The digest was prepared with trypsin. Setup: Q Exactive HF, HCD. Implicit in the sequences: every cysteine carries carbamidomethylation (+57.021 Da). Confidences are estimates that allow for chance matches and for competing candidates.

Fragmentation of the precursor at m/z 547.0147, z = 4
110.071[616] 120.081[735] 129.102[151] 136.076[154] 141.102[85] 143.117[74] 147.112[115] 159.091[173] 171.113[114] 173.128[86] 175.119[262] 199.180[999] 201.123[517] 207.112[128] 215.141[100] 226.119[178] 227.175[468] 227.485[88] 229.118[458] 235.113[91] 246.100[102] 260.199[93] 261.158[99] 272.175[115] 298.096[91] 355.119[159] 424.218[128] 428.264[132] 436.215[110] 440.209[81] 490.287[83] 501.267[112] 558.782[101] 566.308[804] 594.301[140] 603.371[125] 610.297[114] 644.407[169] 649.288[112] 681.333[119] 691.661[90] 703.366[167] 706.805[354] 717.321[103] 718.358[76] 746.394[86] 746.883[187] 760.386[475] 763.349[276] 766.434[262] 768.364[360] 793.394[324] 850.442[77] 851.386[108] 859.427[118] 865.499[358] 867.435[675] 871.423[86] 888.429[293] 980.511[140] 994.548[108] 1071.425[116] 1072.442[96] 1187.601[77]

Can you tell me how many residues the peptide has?
19 residues.

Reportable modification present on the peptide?
No, none to report.

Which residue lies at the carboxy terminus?
Arginine (R)

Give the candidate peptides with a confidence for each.
LGCHPQTGFADIQGHPFFR
How sure: 99%

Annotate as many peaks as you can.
[(566.308, "y4"), (120.081, "imm F"), (110.071, "imm H"), (760.386, "y6"), (175.119, "y1"), (703.366, "y5"), (355.119, "internal GCH"), (594.301, "y10++"), (859.427, "y15++"), (171.113, "b2"), (501.267, "y8++"), (436.215, "y7-NH3++"), (851.386, "b8"), (558.782, "y9++"), (871.423, "y7-NH3"), (1187.601, "y10"), (143.117, "a2")]

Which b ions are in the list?
b2 and b8.

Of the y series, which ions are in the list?
y1, y4, y5, y6, y8, y9, y10 and y15.